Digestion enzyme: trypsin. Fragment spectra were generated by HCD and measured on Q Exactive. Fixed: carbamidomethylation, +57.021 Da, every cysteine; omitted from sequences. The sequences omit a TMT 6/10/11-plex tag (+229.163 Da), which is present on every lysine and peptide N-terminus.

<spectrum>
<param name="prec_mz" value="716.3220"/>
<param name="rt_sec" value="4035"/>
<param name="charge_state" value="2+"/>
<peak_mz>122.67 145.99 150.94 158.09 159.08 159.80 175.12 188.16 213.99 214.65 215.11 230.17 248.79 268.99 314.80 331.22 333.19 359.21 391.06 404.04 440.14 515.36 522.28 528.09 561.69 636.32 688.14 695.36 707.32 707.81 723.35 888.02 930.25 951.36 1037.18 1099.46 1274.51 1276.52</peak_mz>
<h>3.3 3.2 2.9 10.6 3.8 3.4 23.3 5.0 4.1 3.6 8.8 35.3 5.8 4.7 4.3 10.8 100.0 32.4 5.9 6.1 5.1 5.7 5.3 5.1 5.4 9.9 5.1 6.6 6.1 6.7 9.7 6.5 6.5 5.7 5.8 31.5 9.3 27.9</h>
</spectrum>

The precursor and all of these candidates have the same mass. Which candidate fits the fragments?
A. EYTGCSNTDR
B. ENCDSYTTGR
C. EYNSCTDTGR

C. A count of matched b and y ions gives 3 for A, 4 for B and 7 for C.

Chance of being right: 0.98
Peak labels: y1+ +R 175.12, y3+ +TG 333.19, b1+ +E 359.21, b2+ +Y 522.28, b3+ +N 636.32, b4+ +S 723.35, b7+ +CTD 1099.46, y1-NH3+ 158.09, y2-NH3+ 215.11, a1+ 331.22, a4+ 695.36, parent-H2O++ 707.32, parent-NH3++ 707.81, internal TG 159.08, intact tag 230.17